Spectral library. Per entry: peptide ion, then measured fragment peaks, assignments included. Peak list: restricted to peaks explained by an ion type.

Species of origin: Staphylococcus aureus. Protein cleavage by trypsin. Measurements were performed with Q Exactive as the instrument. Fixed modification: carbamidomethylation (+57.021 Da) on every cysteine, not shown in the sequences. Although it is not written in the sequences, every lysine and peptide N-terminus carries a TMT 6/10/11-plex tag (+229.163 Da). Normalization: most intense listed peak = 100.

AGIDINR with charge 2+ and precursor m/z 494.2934
112.0873 | 9 "Imm-R-NH3"
157.1085 | 1 "y1-H2O"
158.0925 | 9 "y1-NH3"
175.1191 | 42 "y1"
228.1346 | 2 "int(IN)"
230.1703 | 25 "whole tag"
272.1353 | 14 "y2-NH3"
273.2125 | 6 "a1"
286.1399 | 4 "int(GID)"
289.1617 | 4 "y2"
301.2074 | 8 "b1"
358.2289 | 13 "b2"
385.2194 | 9 "y3-NH3"
402.2460 | 54 "y3"
443.3181 | 8 "a3"
471.3131 | 15 "b3"
485.2880 | 2 "parent-H2O²⁺"
500.2466 | 3 "y4-NH3"
517.2736 | 3 "y4"
586.3401 | 100 "b4"
630.3566 | 1 "y5"
671.4299 | 3 "a5"
687.3782 | 9 "y6"
699.4240 | 9 "b5"
785.4725 | 2 "a6"
813.4671 | 4 "b6"
P(correct): 99%